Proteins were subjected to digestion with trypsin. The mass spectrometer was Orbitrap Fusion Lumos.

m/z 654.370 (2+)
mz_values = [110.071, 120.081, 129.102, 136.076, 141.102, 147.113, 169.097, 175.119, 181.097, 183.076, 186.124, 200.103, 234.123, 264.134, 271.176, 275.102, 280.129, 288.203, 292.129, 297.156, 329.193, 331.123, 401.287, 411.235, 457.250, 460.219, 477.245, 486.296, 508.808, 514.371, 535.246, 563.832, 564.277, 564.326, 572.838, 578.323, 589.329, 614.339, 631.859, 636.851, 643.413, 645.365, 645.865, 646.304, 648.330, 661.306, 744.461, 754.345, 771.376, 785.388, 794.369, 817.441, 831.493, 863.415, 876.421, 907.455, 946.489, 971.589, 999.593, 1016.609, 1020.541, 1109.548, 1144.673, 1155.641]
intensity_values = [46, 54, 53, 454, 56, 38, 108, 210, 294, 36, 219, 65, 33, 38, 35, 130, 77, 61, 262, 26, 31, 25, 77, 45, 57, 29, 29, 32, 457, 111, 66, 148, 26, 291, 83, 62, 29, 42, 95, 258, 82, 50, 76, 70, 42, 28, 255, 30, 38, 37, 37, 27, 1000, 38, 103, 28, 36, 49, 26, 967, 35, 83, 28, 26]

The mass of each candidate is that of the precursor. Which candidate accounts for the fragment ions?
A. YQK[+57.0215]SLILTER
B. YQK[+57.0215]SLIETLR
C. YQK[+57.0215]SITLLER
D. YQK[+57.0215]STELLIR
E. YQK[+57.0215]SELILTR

Answer D: YQK[+57.0215]STELLIR. Matching the b and y ions to the spectrum gives 10 for A, 12 for B, 10 for C, 17 for D and 10 for E.

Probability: 90%
Matched peaks: 136.08 Y immonium | 175.12 y1 | 264.13 a2 | 271.18 y2-NH3 | 275.10 b2-NH3 | 288.20 y2 | 292.13 b2 | 401.29 y3 | 460.22 b3-NH3 | 477.25 b3 | 508.81 y8++ | 514.37 y4 | 563.83 y9-H2O++ | 564.28 b4 | 564.33 y9-NH3++ | 572.84 y9++ | 643.41 y5 | 645.37 prec-H2O++ | 645.87 prec-H2O++ 13C | 744.46 y6 | 794.37 b6 | 831.49 y7 | 907.46 b7 | 1016.61 y8 | 1020.54 b8 | 1144.67 y9